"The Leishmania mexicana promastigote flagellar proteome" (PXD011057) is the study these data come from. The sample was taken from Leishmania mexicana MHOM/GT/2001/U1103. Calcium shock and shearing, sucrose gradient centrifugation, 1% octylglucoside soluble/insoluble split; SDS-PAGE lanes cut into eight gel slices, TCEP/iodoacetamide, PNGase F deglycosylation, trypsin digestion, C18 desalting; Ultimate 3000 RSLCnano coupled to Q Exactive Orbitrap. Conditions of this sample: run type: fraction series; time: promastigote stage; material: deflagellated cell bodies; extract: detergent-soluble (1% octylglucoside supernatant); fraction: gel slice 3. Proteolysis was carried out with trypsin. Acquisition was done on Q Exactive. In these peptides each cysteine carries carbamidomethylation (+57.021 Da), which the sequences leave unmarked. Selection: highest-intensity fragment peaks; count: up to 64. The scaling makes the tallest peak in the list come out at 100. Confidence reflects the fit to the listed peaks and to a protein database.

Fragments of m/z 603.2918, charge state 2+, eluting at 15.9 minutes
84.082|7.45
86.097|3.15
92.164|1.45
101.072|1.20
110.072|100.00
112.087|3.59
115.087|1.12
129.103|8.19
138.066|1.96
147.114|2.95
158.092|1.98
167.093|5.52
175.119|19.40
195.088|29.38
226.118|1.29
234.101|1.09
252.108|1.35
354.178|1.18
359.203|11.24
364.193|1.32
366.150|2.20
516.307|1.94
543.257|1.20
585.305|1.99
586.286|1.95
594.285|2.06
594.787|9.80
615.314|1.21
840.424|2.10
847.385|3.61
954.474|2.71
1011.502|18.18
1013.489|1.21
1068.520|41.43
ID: HGGGGPQQQPSR [0.99]
Precursor mass error: -0.6 ppm
Cleavages seen: 7 of 11
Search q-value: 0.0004
Precursor neutral mass: 1204.569 Da
Peak assignments: 101.072 -> Q immonium, 110.072 -> H immonium, 112.087 -> R-17 immonium, 158.092 -> y(1)-17, 167.093 -> a(2), 175.119 -> y(1), 195.088 -> b(2), 226.118 -> internal-PQ, 234.101 -> b(3)-18, 252.108 -> b(3), 354.178 -> internal-PQQ, 359.203 -> y(3), 366.150 -> b(5), 594.285 -> precursor-18^2, 594.787 -> precursor-17^2, 615.314 -> y(5), 840.424 -> y(7), 847.385 -> b(9), 954.474 -> y(9), 1011.502 -> y(10), 1068.520 -> y(11)